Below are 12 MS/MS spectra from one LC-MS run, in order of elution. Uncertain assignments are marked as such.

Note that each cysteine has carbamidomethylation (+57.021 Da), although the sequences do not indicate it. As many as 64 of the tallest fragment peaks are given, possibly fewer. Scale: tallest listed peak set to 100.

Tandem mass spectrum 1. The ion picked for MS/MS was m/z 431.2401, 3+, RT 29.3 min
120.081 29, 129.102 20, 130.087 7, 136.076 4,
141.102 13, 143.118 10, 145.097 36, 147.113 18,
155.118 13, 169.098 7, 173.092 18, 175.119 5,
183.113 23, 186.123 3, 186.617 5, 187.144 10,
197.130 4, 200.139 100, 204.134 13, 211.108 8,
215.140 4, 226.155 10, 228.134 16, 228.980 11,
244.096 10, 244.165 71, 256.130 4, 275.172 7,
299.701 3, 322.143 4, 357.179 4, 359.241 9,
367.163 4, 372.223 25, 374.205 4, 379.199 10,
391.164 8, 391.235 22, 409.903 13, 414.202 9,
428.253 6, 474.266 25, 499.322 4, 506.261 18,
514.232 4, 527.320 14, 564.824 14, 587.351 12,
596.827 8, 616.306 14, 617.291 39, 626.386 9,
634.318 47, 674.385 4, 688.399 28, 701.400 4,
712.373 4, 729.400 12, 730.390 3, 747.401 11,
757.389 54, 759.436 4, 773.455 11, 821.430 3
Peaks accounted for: -
Sequence: not identified

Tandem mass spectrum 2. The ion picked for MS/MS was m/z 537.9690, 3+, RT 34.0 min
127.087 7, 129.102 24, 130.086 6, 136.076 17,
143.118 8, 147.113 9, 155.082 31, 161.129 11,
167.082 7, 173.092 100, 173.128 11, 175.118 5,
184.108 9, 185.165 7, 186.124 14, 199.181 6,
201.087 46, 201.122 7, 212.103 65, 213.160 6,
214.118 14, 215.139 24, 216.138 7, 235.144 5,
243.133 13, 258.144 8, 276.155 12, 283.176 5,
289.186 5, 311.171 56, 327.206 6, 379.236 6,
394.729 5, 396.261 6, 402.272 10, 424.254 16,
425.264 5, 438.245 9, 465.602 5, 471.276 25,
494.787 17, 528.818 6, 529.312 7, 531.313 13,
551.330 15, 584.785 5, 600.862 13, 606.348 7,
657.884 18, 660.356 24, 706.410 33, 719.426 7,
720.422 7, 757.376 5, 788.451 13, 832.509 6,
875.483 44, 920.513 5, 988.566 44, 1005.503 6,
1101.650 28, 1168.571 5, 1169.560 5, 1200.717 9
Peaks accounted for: -
Sequence: unassigned

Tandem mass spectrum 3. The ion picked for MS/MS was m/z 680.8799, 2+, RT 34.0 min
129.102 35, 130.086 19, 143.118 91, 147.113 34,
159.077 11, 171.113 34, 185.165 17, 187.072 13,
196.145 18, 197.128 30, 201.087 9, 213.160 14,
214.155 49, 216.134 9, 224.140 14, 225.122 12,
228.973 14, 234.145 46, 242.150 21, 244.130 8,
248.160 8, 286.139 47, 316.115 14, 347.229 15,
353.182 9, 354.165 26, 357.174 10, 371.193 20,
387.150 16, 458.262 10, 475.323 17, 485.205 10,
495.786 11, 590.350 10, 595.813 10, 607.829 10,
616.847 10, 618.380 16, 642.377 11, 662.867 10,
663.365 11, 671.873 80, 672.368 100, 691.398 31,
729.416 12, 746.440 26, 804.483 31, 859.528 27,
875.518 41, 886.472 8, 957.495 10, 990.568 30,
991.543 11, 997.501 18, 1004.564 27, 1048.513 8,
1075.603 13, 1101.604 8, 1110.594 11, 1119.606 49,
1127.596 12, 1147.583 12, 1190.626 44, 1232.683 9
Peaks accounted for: 147.113 (y1) | 234.145 (y2) | 347.229 (y3) | 618.380 (y5) | 746.440 (y6) | 859.528 (y7) | 990.568 (y8) | 495.786 (y8++) | 1119.606 (y9) | 1232.683 (y10) | 616.847 (y10++) | 242.150 (b2) | 371.193 (b3) | 607.829 (b10++) | 129.102 (y1-H2O) | 130.086 (y1-NH3) | 216.134 (y2-H2O) | 458.262 (y4-H2O) | 729.416 (y6-NH3) | 1101.604 (y9-H2O) | 224.140 (b2-H2O) | 225.122 (b2-NH3) | 353.182 (b3-H2O) | 354.165 (b3-NH3) | 485.205 (b4-NH3) | 997.501 (b8-NH3) | 1110.594 (b9-NH3) | 214.155 (a2) | 671.873 (p-H2O++) | 672.368 (p-NH3++)
Sequence: QLEMIQK(me)EISK (prob. 85%); alternatively QLEMIQKE(me)ISK (prob. 5%)
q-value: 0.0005

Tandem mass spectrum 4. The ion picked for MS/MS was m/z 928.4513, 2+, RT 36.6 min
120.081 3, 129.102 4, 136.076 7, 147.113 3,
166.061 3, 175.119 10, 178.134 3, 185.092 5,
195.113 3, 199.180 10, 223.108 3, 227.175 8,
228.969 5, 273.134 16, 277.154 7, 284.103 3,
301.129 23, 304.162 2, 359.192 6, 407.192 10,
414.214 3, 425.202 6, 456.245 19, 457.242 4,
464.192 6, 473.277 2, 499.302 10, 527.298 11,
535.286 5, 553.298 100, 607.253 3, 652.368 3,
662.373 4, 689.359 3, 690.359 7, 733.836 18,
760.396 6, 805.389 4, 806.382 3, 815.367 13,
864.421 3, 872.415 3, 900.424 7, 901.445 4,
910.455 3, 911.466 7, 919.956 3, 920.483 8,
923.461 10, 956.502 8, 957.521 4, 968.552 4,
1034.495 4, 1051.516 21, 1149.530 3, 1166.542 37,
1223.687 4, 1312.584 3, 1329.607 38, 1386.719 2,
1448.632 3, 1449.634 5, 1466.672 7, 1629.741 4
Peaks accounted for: 175.119 (y1) | 304.162 (y2) | 689.359 (y6) | 760.396 (y7) | 923.461 (y8) | 1051.516 (y9) | 1166.542 (y10) | 1329.607 (y11) | 1466.672 (y12) | 733.836 (y12++) | 1629.741 (y13) | 815.367 (y13++) | 227.175 (b2) | 527.298 (b4) | 690.359 (b5) | 805.389 (b6) | 457.242 (y4-NH3) | 1034.495 (y9-NH3) | 1312.584 (y11-NH3) | 1449.634 (y12-NH3) | 1149.530 (b9-H2O) | 199.180 (a2) | 499.302 (a4) | 273.134 (internal YH-CO) | 277.154 (internal IY) | 301.129 (internal YH) | 414.214 (internal IYH) | 464.192 (internal YHY) | 136.076 (Y immonium)
Sequence: LIYHYN(deam)QYATNAVER (prob. 99%)
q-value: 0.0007

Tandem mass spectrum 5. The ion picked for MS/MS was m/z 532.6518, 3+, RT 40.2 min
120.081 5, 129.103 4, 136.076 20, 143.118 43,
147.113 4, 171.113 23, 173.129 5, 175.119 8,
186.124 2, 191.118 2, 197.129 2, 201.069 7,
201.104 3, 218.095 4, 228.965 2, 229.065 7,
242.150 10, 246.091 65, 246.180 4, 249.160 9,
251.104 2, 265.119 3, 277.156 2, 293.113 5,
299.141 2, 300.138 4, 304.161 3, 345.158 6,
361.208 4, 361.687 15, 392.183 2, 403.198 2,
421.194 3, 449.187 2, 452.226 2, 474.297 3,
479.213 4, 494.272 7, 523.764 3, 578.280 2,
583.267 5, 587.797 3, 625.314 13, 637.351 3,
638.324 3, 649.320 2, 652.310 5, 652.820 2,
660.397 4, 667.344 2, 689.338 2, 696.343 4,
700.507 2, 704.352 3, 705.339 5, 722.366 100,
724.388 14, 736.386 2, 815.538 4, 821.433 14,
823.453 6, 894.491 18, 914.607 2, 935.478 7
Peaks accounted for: 147.113 (y1) | 700.507 (y6) | 815.538 (y7) | 914.607 (y8) | 660.397 (y11++) | 277.156 (b2) | 129.103 (y1-H2O) | 249.160 (a2) | 136.076 (Y immonium)
Sequence: LYYEIVDGK(me)IKLK (prob. 20%); alternatively LYYEIVDGKIK(me)LK (prob. 20%); alternatively other (prob. 60%)

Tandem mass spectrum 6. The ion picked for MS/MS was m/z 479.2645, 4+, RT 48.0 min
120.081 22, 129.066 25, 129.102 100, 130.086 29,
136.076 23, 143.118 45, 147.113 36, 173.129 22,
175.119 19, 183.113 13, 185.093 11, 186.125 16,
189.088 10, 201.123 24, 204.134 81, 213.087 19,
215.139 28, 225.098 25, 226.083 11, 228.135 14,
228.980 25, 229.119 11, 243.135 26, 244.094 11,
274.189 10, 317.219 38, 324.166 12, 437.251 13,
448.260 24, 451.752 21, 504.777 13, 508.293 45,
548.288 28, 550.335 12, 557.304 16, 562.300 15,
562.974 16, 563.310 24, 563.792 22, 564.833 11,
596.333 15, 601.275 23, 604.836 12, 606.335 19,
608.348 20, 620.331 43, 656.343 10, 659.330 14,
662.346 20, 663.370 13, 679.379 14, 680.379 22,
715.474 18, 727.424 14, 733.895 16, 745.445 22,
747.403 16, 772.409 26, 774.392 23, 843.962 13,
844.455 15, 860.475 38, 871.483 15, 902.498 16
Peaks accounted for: 147.113 (y1) | 204.134 (y2) | 317.219 (y3) | 448.260 (y4) | 562.300 (y5) | 843.962 (y15++) | 562.974 (y15+++) | 129.066 (b2) | 228.135 (b3) | 563.792 (b11++) | 620.331 (b12++) | 733.895 (b14++) | 129.102 (y1-H2O) | 130.086 (y1-NH3) | 186.125 (y2-H2O) | 563.310 (y15+++ 13C)
Sequence: GAVSEKDAPK(me)ELLNMIGK (prob. 25%); alternatively GAVSEK(me)DAPKELLNMIGK (prob. 25%); alternatively GAVSEKD(me)APKELLNMIGK (prob. 15%); alternatively GAVSEKDAPKE(me)LLNMIGK (prob. 10%); alternatively other (prob. 25%)

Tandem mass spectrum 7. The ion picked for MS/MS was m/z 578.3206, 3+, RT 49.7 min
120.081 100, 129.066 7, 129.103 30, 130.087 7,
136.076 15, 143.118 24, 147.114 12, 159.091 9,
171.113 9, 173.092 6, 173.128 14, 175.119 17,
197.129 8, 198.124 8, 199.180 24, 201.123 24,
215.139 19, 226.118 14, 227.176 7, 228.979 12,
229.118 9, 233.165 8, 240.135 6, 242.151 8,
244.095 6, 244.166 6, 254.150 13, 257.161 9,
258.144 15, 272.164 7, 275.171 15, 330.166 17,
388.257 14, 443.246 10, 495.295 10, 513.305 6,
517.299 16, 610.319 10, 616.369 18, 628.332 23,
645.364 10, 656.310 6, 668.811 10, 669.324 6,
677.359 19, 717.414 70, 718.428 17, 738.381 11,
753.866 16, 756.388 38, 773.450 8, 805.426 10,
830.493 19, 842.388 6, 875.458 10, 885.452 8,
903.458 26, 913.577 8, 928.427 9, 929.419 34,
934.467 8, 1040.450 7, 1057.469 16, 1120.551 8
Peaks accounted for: 147.114 (y1) | 275.171 (y2) | 388.257 (y3) | 517.299 (y4) | 616.369 (y5) | 717.414 (y6) | 830.493 (y7) | 272.164 (b2) | 513.305 (b5) | 628.332 (b6) | 756.388 (b7) | 903.458 (b8) | 129.103 (y1-H2O) | 130.087 (y1-NH3) | 257.161 (y2-H2O) | 258.144 (y2-NH3) | 254.150 (b2-H2O) | 495.295 (b5-H2O) | 610.319 (b6-H2O) | 738.381 (b7-H2O) | 885.452 (b8-H2O) | 244.166 (a2) | 129.066 (internal GA) | 143.118 (internal LG-CO) | 171.113 (internal LG) | 173.128 (internal TV-CO) | 197.129 (internal IT-H2O) | 201.123 (internal TV) | 215.139 (internal IT) | 229.118 (internal VE) | 242.151 (internal IQ) | 244.095 (internal DQ) | 330.166 (internal TVE) | 120.081 (F immonium)
Sequence: EK(me)LGADQFITVEIQK (prob. 65%); alternatively E(me)KLGADQFITVEIQK (prob. 20%)

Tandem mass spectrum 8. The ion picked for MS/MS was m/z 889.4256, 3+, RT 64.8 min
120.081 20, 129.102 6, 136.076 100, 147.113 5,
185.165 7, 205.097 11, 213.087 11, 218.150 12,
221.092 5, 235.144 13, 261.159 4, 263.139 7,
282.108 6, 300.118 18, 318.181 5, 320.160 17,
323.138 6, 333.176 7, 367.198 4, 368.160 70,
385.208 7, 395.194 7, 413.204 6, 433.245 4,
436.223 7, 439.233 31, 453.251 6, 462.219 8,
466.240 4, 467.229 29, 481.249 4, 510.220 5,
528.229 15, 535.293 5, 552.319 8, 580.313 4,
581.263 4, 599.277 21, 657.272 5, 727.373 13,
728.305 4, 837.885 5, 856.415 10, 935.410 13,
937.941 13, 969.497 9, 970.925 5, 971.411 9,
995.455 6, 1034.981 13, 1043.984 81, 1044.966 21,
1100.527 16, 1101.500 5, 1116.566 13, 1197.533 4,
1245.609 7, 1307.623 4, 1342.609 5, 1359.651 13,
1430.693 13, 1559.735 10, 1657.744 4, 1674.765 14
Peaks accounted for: -
Sequence: none found

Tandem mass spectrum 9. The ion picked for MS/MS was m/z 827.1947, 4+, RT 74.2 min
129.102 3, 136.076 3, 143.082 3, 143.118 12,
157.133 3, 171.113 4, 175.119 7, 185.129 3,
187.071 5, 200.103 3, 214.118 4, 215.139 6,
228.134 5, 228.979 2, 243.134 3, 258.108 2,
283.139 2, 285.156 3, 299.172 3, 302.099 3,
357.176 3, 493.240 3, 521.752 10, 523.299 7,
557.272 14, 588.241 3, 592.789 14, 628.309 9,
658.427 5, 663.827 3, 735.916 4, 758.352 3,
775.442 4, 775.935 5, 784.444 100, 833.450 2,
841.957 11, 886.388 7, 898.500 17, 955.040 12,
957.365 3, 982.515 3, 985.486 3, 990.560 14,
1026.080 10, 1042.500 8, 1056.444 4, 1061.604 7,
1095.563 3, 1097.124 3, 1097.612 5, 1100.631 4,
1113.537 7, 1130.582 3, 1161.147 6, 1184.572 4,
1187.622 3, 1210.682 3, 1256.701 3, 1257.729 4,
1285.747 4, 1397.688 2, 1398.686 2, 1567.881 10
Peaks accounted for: 175.119 (y1) | 658.427 (y5) | 1100.631 (y9) | 1285.747 (y11) | 735.916 (y13++) | 1567.881 (y14) | 784.444 (y14++) | 523.299 (y14+++) | 841.957 (y15++) | 898.500 (y16++) | 955.040 (y17++) | 990.560 (y18++) | 1026.080 (y19++) | 1061.604 (y20++) | 1097.124 (y21++) | 1161.147 (y23++) | 1210.682 (y24++) | 171.113 (b2) | 228.134 (b3) | 357.176 (b4) | 588.241 (b6) | 758.352 (b8) | 985.486 (b10) | 1042.500 (b11) | 1113.537 (b12) | 1184.572 (b13) | 1397.688 (b16) | 775.442 (y14-H2O++) | 775.935 (y14-NH3++) | 833.450 (y15-NH3++) | 143.118 (a2) | 143.082 (internal AA) | 157.133 (internal AI-CO) | 185.129 (internal AI) | 187.071 (internal GE) | 200.103 (internal GAA) | 214.118 (internal AAA) | 258.108 (internal GEA) | 283.139 (internal PGQ) | 285.156 (internal QVG) | 299.172 (internal GLQ) | 1398.686 (b16 13C)
Sequence: GIGEACGLQVGAAAAAILDPGQGKDVLDEVIK(me)R (prob. 65%); alternatively GIGEACGLQVGAAAAAILDPGQGKDVLDE(me)VIKR (prob. 20%); alternatively other (prob. 15%)

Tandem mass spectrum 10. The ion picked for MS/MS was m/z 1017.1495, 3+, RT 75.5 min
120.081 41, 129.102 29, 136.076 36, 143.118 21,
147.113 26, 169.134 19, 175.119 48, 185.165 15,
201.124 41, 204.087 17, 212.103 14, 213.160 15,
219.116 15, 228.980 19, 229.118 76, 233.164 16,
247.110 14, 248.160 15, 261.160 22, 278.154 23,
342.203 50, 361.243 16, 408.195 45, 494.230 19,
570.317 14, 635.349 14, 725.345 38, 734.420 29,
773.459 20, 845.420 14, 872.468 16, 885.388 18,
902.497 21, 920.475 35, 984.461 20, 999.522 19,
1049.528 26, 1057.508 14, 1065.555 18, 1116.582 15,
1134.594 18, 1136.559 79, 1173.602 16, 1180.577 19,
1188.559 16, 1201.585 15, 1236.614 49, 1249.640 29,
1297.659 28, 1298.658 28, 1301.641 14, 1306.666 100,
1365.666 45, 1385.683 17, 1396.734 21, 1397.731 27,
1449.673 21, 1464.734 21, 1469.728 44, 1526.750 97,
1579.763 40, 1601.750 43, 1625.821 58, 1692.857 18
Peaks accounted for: -
Sequence: no reliable match

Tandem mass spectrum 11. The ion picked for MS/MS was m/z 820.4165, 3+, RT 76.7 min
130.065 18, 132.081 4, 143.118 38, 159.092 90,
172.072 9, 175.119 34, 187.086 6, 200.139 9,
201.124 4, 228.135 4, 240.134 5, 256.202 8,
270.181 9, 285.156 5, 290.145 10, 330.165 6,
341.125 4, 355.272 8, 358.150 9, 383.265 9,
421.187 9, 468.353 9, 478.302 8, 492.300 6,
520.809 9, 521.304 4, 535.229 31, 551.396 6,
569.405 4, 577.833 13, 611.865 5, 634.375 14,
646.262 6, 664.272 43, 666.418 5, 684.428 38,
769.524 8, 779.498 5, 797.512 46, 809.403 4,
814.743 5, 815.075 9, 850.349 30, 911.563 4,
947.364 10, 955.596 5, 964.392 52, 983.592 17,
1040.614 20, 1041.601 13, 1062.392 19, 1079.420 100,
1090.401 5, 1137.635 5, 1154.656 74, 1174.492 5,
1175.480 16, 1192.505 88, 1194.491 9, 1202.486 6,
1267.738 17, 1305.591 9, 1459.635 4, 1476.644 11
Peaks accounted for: 175.119 (y1) | 290.145 (y2) | 421.187 (y3) | 535.229 (y4) | 664.272 (y5) | 850.349 (y6) | 964.392 (y7) | 1079.420 (y8) | 1192.505 (y9) | 1305.591 (y10) | 1476.644 (y12) | 256.202 (b2) | 355.272 (b3) | 468.353 (b4) | 569.405 (b5) | 684.428 (b6) | 797.512 (b7) | 983.592 (b8) | 492.300 (b8++) | 1040.614 (b9) | 520.809 (b9++) | 1154.656 (b10) | 577.833 (b10++) | 1267.738 (b11) | 634.375 (b11++) | 646.262 (y5-H2O) | 947.364 (y7-NH3) | 1062.392 (y8-NH3) | 1174.492 (y9-H2O) | 1175.480 (y9-NH3) | 1459.635 (y12-NH3) | 551.396 (b5-H2O) | 666.418 (b6-H2O) | 779.498 (b7-H2O) | 1137.635 (b10-NH3) | 955.596 (a8) | 814.743 (p-NH3+++) | 172.072 (internal GN) | 200.139 (internal NI-CO) | 228.135 (internal NI) | 285.156 (internal GNI) | 330.165 (internal LTD) | 358.150 (internal WGN) | 159.092 (W immonium) | 815.075 (p-NH3+++ 13C)
Sequence: IK(me)VLTDLWGNILDNWENMDR (prob. 85%); alternatively other (prob. 15%)
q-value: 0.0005

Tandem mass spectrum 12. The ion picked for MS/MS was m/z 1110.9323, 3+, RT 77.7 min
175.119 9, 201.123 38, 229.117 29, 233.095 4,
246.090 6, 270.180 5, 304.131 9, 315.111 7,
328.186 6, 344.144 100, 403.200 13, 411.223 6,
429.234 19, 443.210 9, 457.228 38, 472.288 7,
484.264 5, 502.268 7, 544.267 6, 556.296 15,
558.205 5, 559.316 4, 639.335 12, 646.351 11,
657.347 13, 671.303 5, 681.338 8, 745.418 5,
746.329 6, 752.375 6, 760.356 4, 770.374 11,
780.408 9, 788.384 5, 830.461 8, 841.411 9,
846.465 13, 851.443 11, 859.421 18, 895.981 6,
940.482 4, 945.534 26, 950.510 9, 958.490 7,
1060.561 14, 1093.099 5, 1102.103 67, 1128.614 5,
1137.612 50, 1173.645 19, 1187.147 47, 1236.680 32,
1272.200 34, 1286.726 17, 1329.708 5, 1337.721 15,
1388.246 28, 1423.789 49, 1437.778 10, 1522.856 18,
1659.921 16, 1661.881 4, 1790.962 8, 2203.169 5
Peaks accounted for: 559.316 (y5) | 646.351 (y6) | 745.418 (y7) | 846.465 (y8) | 945.534 (y9) | 1060.561 (y10) | 1173.645 (y11) | 1286.726 (y12) | 1423.789 (y13) | 1522.856 (y14) | 1659.921 (y15) | 830.461 (y15++) | 1790.962 (y16) | 895.981 (y16++) | 2203.169 (y20) | 1102.103 (y20++) | 1137.612 (y21++) | 1187.147 (y22++) | 1236.680 (y23++) | 1272.200 (y24++) | 1337.721 (y25++) | 1388.246 (y26++) | 1437.778 (y27++) | 229.117 (b2) | 344.144 (b3) | 457.228 (b4) | 556.296 (b5) | 657.347 (b6) | 788.384 (b7) | 859.421 (b8) | 958.490 (b9) | 1128.614 (b11) | 1093.099 (y20-H2O++) | 639.335 (b6-H2O) | 770.374 (b7-H2O) | 841.411 (b8-H2O) | 940.482 (b9-H2O) | 201.123 (a2) | 429.234 (a4) | 233.095 (internal TM) | 270.180 (internal AVV) | 304.131 (internal TMA) | 328.186 (internal DIV) | 403.200 (internal VTMA) | 681.338 (internal PTTLMH)
Sequence: DLDIVTMAVVAPTTLMHVHLLDVTVSS(fo)PVTK (prob. 55%); alternatively DLDIVTMAVVAPTTLMHVHLLDVTVSSPVT(fo)K (prob. 25%); alternatively DLDIVTMAVVAPTTLMHVHLLDVTVS(fo)SPVTK (prob. 5%); alternatively other (prob. 15%)

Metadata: The sample: organism: Metallosphaera javensis; material: whole cells; treatment: none (host monoculture). Digest: trypsin. Acquisition details: instrument Orbitrap Exploris 480, fragmentation HCD.